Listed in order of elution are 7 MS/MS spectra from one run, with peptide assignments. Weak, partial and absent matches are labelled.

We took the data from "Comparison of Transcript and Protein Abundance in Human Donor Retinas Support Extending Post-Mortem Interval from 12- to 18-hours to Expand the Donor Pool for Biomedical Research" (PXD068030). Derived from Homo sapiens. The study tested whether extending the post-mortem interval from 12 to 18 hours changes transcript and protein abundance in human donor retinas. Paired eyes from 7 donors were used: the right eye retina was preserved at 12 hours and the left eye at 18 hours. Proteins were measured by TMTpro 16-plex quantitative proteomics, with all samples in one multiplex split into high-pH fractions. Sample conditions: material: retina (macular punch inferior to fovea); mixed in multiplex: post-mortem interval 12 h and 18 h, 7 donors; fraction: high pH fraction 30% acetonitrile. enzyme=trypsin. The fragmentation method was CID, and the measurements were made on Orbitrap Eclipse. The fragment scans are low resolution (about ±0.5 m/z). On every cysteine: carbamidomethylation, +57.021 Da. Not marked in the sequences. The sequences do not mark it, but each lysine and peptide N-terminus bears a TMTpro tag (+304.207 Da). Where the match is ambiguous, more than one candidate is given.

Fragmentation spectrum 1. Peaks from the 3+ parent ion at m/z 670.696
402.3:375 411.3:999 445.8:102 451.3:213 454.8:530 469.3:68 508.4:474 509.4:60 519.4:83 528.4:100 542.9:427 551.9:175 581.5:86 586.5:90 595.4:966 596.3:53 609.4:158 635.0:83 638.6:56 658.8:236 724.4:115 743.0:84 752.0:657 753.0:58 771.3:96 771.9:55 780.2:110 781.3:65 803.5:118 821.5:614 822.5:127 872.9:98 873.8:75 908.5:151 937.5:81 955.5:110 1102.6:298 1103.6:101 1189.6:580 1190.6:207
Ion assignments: 411.3 = y5^2 | 595.4 = b8^2 | 752.0 = b11^2 | 821.5 = y5 | 1189.6 = b8 | 454.8 = y6^2 | 508.4 = y2 | 542.9 = b7-18^2 | 1102.6 = b7 | 451.3 = y1 | 1190.6 = b8 13C | 551.9 = b7^2 | 609.4 = y3 | 908.5 = y6 | 822.5 = y5 13C | 803.5 = y5-18 | 724.4 = y4 | 780.2 = b12^2 | 955.5 = b6 | 445.8 = y6-18^2 | 1103.6 = b7 13C | 528.4 = y7^2 | 771.3 = b12-18^2 | 586.5 = b8-18^2 | 743.0 = b11-18^2 | 635.0 = b9-18^2 | 519.4 = b2 | 937.5 = b6-18 | 469.3 = b6-18^2 | 509.4 = y2 13C
Putative peptide: LTFDSSFSPN[Deamidated]TGK
Assignment confidence: 98%
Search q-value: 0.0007
Taxon: Homo sapiens

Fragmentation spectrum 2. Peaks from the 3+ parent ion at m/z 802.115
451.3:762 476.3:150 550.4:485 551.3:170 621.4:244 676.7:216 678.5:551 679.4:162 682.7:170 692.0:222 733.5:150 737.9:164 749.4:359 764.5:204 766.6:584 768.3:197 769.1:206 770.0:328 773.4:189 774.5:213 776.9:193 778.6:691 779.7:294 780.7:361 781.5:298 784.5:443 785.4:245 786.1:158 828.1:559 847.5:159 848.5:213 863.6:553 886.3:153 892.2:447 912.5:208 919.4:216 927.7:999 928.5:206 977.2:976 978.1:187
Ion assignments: 927.7 = b16^2 | 977.2 = b17^2 | 451.3 = y1 | 778.6 = b12^2 | 828.1 = b13^2 | 863.6 = b14^2 | 678.5 = y4 | 550.4 = y2 | 892.2 = b15^2 | 749.4 = y5 | 621.4 = y3 | 848.5 = y6 | 551.3 = y2 13C | 679.4 = y4 13C
Putative peptide: EFTVCSIGTANAVAGAVK as its M+1 isotope
Assignment confidence: 99%
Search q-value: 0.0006
Taxon: Homo sapiens

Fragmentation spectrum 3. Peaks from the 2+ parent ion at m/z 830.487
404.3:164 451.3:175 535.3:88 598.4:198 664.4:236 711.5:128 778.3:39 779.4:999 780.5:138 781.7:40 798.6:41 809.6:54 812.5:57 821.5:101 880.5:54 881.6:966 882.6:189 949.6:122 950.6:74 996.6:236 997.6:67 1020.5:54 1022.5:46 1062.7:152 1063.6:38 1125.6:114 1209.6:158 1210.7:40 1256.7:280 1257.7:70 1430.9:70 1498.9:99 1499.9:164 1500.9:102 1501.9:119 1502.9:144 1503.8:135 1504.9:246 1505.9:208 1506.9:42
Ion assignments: 779.4 = b4 | 881.6 = y5 | 1256.7 = y8 | 996.6 = y6 | 664.4 = b3 | 598.4 = y2 | 882.6 = y5 13C | 451.3 = y1 | 404.3 = b1 | 1209.6 = b8 | 1062.7 = b7 | 780.5 = b4 13C | 711.5 = y3 | 949.6 = b6 | 1125.6 = y7 | 821.5 = prec-18^2 | 535.3 = b2 | 950.6 = b6 13C | 1257.7 = y8 13C | 997.6 = y6 13C | 1210.7 = b8 13C | 1063.6 = b7 13C
Putative peptide: VMEN[Deamidated]GLLFK
Assignment confidence: 99%
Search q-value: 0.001
Taxon: Homo sapiens

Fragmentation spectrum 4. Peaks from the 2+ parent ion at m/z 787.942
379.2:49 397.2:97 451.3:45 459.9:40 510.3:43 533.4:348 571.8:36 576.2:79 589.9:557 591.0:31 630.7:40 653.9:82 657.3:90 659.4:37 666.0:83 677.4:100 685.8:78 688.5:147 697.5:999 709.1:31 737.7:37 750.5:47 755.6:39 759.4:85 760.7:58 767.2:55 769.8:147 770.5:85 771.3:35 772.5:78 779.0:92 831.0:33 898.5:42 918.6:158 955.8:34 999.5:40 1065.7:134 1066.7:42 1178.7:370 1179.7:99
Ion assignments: 1178.7 = b8 | 918.6 = b6 | 1065.7 = b7 | 677.4 = b4 | 1179.7 = b8 13C | 397.2 = y3 | 779.0 = prec-18^2 | 657.3 = y5 | 772.5 = b5-18 | 379.2 = y3-18 | 510.3 = y4 | 898.5 = y7 | 1066.7 = b7 13C | 999.5 = y8 | 659.4 = b4-18
Putative peptide: SALTIQFIQSY
Assignment confidence: 99%
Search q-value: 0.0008

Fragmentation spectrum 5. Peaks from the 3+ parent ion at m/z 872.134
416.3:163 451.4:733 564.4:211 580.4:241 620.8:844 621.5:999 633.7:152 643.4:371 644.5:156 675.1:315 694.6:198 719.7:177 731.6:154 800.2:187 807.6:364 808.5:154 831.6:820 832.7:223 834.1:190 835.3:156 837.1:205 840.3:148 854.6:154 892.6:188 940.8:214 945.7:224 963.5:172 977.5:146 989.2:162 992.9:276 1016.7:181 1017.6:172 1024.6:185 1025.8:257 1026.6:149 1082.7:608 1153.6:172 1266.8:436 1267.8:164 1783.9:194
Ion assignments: 621.5 = y3 | 831.6 = y5 | 451.4 = y1 | 1266.8 = b8 | 807.6 = b4 | 675.1 = y10^2 | 945.7 = y6 | 832.7 = y5 13C | 940.8 = b14^2 | 564.4 = y2 | 694.6 = b3 | 1783.9 = b13 | 892.6 = b13^2 | 800.2 = b11^2 | 1024.6 = b6 | 1016.7 = y7 | 1153.6 = b7 | 1267.8 = b8 13C | 416.3 = y5^2 | 808.5 = b4 13C | 731.6 = y11^2
Putative peptide: FELLGCELN[Deamidated]GCANPLGLK
Assignment confidence: 95%
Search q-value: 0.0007
Taxon: Homo sapiens

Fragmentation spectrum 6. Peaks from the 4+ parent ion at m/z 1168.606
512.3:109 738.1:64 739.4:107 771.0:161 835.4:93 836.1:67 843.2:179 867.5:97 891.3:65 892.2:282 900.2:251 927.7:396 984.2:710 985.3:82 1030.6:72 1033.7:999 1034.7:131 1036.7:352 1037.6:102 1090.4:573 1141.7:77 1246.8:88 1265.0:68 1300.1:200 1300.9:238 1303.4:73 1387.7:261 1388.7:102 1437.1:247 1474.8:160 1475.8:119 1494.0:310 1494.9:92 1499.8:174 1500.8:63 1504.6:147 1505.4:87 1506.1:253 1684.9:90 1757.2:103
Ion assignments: 1033.7 = b13^2 | 984.2 = b12^2 | 1090.4 = b14^2 | 927.7 = b11^2 | 1036.7 = y19^2 | 1494.0 = b22^2 | 892.2 = b10^2 | 1387.7 = y12 | 900.2 = y16^2 | 1437.1 = b21^2 | 1300.1 = b18^2 | 843.2 = y15^2 | 1499.8 = b36^3 | 771.0 = b8^2 | 1474.8 = y13 | 1475.8 = y13 13C | 512.3 = y4 | 739.4 = y6 | 1757.2 = b28^2 | 1388.7 = y12 13C | 867.5 = y7 | 835.4 = b9^2 | 1684.9 = y15 | 1246.8 = y23^2 | 1141.7 = y9-17 | 1303.4 = y24^2 | 1030.6 = y8 | 1265.0 = y32^3 | 738.1 = y13^2
Putative peptide: QVFAENKDEIALVLFGTDGTDNPLSGGDQYQNITVHR as its M+1 isotope
Assignment confidence: 80%
Not ruled out: QVFAENKDEIALVLFGTDGTDN[Deamidated]PLSGGDQYQNITVHR (5%)
Taxon: Homo sapiens

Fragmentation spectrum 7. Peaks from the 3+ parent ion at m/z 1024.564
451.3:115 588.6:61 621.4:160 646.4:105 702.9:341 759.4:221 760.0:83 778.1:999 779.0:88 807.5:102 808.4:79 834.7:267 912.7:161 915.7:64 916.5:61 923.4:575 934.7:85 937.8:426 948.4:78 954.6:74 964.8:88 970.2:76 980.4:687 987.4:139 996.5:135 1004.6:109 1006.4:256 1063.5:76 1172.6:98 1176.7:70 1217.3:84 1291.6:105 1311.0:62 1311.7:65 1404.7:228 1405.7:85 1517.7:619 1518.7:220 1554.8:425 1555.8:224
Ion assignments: 778.1 = y12^2 | 1517.7 = b12 | 1554.8 = y12 | 702.9 = b11^2 | 834.7 = y13^2 | 1404.7 = b11 | 1555.8 = y12 13C | 759.4 = b12^2 | 1518.7 = b12 13C | 621.4 = y3 | 996.5 = y16-17^2 or y16-18^2 | 451.3 = y1 | 1291.6 = b10 | 646.4 = b10^2 | 807.5 = y5 | 1172.6 = y8 | 1405.7 = b11 13C | 1217.3 = b21-18^2 | 948.4 = b7 | 1063.5 = b8 | 954.6 = y6 | 1311.0 = b23^2
Putative peptide: GIEAGSEDIDILPN[Deamidated]GLAFFSVGLK
Assignment confidence: 90%
Taxon: Homo sapiens